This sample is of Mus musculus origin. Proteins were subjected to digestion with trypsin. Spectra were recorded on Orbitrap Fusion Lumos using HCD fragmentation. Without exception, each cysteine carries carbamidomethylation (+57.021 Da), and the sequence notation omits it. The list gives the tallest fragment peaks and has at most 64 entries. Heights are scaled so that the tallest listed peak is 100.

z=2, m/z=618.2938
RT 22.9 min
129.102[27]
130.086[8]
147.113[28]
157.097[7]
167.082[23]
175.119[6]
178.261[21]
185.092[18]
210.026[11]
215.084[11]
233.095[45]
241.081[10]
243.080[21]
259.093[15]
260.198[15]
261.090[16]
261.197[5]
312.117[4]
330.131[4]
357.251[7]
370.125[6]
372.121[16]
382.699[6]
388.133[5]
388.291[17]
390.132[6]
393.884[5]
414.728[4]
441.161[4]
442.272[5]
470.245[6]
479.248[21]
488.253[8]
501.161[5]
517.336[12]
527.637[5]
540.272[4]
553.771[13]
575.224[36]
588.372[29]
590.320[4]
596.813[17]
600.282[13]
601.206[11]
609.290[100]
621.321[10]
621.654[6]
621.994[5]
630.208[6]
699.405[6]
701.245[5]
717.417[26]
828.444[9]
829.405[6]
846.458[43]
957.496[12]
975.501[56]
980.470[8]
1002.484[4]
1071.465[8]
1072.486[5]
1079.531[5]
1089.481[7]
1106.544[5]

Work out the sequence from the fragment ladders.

Precursor m/z 618.2938, charge 2+, neutral mass 1234.573 Da.

Start at 19.018 (water plus a proton) and follow the y series from the C-terminus:
y1 147.113: +128.095 = K
y2 260.198: +113.085 = L/I
y3 388.291: +128.093 = K
y4 517.336: +129.045 = E
y5 588.372: +71.036 = A
y6 717.417: +129.045 = E
y7 846.458: +129.041 = E
y8 975.501: +129.043 = E
y9 1106.544: +131.043 = M
Spacing between the final y ion and MH+: 129.04 = E

b series, read from the N-terminus, beginning at a proton (1.007):
b2 261.090: +260.083 = a gap consistent with E + M
b3 390.132: +129.042 = E
b? 1089.481: +699.349 = an unread stretch
How far from the last b ion to MH+ minus water? 128.09 = K

The matched sequence, EMEEEAEKLK, has a theoretical mass of 1234.575 Da. Telling L from I takes more than these masses.

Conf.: very high
Ions assigned: 129.10 = y_1-H2O | 130.09 = y_1-NH3 | 147.11 = y_1 | 233.10 = a_2 | 241.08 = EE-H2O internal | 243.08 = b_2-H2O | 259.09 = EE internal | 260.20 = y_2 | 261.09 = b_2 | 312.12 = EEA-H2O internal | 330.13 = EEA internal | 370.13 = EEE-H2O internal | 372.12 = b_3-H2O | 388.13 = EEE internal | 388.29 = y_3 | 390.13 = b_3 | 414.73 = y_7-H2O++ | 479.25 = y_8-H2O++ | 488.25 = y_8++ | 501.16 = b_4-H2O | 517.34 = y_4 | 553.77 = y_9++ | 588.37 = y_5 | 609.29 = prec-H2O++ | 630.21 = b_5-H2O | 699.41 = y_6-H2O | 701.25 = b_6-H2O | 717.42 = y_6 | 828.44 = y_7-H2O | 846.46 = y_7 | 957.50 = y_8-H2O | 975.50 = y_8 | 1071.47 = b_9-H2O | 1089.48 = b_9 | 1106.54 = y_9